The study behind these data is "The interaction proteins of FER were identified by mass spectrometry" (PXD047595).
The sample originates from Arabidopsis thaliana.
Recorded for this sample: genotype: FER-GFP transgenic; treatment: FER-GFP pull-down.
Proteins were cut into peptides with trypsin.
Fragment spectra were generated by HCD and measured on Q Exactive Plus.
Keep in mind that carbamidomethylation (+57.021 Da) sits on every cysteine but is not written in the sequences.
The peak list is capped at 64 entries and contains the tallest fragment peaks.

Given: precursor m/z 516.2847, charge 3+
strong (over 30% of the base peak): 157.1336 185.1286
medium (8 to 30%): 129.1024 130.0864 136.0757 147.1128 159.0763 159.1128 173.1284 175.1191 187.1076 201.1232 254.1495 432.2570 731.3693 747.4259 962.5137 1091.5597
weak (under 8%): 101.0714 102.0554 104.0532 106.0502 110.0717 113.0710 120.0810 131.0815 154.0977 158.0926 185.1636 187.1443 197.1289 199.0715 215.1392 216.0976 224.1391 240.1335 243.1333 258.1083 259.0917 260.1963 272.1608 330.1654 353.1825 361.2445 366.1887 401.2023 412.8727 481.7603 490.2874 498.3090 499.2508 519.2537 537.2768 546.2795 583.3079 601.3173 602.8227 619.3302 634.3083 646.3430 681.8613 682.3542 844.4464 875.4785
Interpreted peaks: imm Q = 101.0714 | imm E = 102.0554 | y1-H2O = 129.1024 | y1-NH3 = 130.0864 | AS-CO internal = 131.0815 | y1 = 147.1128 | a2 = 157.1336 | AS internal = 159.0763 | SL-CO internal = 173.1284 | b2 = 185.1286 | TI-CO internal = 187.1443 | TI-H2O internal = 197.1289 | SL internal = 201.1232 | TI internal = 215.1392 | SQ internal = 216.0976 | LE internal = 243.1333 | LAS-H2O internal = 254.1495 | EE internal = 259.0917 | y2 = 260.1963 | LAS internal = 272.1608 | SLE internal = 330.1654 | y3 = 361.2445 | ASLE internal = 401.2023 | y8 2+ = 481.7603 | y4 = 490.2874 | y9-H2O 2+ = 537.2768 | y9 2+ = 546.2795 | y5-H2O = 601.3173 | y10 2+ = 602.8227 | y5 = 619.3302 | y11 2+ = 646.3430 | y12 2+ = 681.8613 | y6 = 747.4259 | y7 = 875.4785 | y8 = 962.5137 | y9 = 1091.5597
Best candidate: ALASLESQKEETIK, very high
Modified residues: none | Formula: C66H115N17O25 | Calculated mass: 1545.8250 Da | Precursor mass error: +4.7 ppm | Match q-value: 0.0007 | Precursor neutral mass: 1545.832 Da